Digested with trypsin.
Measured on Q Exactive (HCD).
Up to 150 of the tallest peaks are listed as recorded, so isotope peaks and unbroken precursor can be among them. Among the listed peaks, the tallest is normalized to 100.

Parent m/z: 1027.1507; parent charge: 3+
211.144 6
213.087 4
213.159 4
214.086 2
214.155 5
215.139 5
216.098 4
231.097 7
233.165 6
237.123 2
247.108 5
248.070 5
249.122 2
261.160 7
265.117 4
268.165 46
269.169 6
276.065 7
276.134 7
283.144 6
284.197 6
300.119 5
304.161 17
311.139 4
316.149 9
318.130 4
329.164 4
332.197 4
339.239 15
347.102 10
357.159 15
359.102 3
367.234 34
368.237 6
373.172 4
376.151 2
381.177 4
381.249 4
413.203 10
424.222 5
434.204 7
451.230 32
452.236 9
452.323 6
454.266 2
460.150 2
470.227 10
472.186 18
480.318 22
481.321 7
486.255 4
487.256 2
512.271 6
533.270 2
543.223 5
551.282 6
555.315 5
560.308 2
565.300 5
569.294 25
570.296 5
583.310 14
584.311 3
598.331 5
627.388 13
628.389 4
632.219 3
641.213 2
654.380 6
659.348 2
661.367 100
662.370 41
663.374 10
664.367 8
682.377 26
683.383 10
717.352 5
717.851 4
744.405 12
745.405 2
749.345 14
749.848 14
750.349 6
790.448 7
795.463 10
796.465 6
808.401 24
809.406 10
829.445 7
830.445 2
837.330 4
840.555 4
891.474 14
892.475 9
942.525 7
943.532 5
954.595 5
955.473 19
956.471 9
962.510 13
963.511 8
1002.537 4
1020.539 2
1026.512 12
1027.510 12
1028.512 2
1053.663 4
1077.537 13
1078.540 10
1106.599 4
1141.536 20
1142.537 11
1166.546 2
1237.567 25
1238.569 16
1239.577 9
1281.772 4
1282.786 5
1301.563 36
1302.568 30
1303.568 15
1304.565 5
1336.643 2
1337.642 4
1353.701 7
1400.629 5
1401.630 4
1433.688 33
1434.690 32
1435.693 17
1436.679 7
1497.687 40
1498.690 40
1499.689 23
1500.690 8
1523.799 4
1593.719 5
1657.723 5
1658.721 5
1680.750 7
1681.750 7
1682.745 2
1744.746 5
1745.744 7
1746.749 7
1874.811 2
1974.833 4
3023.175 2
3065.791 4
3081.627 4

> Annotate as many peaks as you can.
internal-IP (211.144); internal-TE-H2O (213.087); internal-VL (213.159); internal-TE (231.097); internal-LF-CO (233.165); internal-YT-CO (237.123); internal-YT-H2O (247.108); internal-SC(+57.02) (248.070); internal-LF (261.160); internal-YT (265.117); internal-PVA (268.165); internal-PVA isotope (269.169); internal-C(+57.02)D (276.065); internal-FY-CO (283.144); internal-AVL (284.197); internal-TES-H2O (300.119); y(2) (304.161); internal-FY (311.139); b(3) (316.149); internal-TES (318.130); internal-C(+57.02)DA (347.102); internal-C(+57.02)PV (357.159); internal-PVAV (367.234); internal-PVAV isotope (368.237); internal-IPVA (381.249); b(4) (413.203); internal-LFY (424.222); y(3)-NH3 (434.204); y(3) (451.230); y(3) isotope (452.236); internal-PVC(+57.02)D (472.186); internal-PVAVL (480.318); internal-PVAVL isotope (481.321); internal-PIFE (487.256); b(5) (512.271); internal-PVC(+57.02)DA (543.223); a(6) (555.315); b(6)-H2O (565.300); b(6) (583.310); b(6) isotope (584.311); internal-PVAVLF (627.388); internal-PVAVLF isotope (628.389); a(7) (654.380); y(5) (661.367); y(5) isotope (662.370); y(5) 2nd isotope (663.374); b(7)-H2O (664.367); b(7) (682.377); b(7) isotope (683.383); y(12)-CH4SO++ (717.352); y(12)-CH4SO++ isotope (717.851); y(6)-CH4SO (744.405); y(6)-CH4SO isotope (745.405); y(12)++ (749.345); y(12)++ isotope (749.848); y(12)++ 2nd isotope (750.349); b(8) (795.463); b(8) isotope (796.465); y(6) (808.401); y(6) isotope (809.406); y(7)-CH4SO (891.474); y(7)-CH4SO isotope (892.475); b(9) (942.525); b(9) isotope (943.532); y(7) (955.473); y(7) isotope (956.471); y(8)-CH4SO (962.510); y(8)-CH4SO isotope (963.511); y(9)-CH4SO (1077.537); y(9)-CH4SO isotope (1078.540); y(9) (1141.536); y(9) isotope (1142.537); y(10)-CH4SO (1237.567); y(10)-CH4SO isotope (1238.569); y(10)-CH4SO 2nd isotope (1239.577); y(10) (1301.563); y(10) isotope (1302.568); y(10) 2nd isotope (1303.568); y(10) 3rd isotope (1304.565); y(11)-CH4SO (1336.643); y(11) (1400.629); y(11) isotope (1401.630); y(12)-CH4SO (1433.688); y(12)-CH4SO isotope (1434.690); y(12)-CH4SO 2nd isotope (1435.693); y(12) (1497.687); y(12) isotope (1498.690); y(12) 2nd isotope (1499.689); y(12) 3rd isotope (1500.690); y(13)-CH4SO (1593.719); y(13) (1657.723); y(13) isotope (1658.721); y(14)-CH4SO (1680.750); y(14)-CH4SO isotope (1681.750); y(14)-CH4SO 2nd isotope (1682.745); y(14) (1744.746); y(14) isotope (1745.744); y(14) 2nd isotope (1746.749); y(16) (1974.833)

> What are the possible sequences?
- SDIPVAVLFYTESC(+57.02)PVC(+57.02)DAFM(+15.99)PIFER, probability 99%

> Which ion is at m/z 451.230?
The peak at m/z 451.230 comes from y(3), that is, the last 3 residues (FER), charge 1+.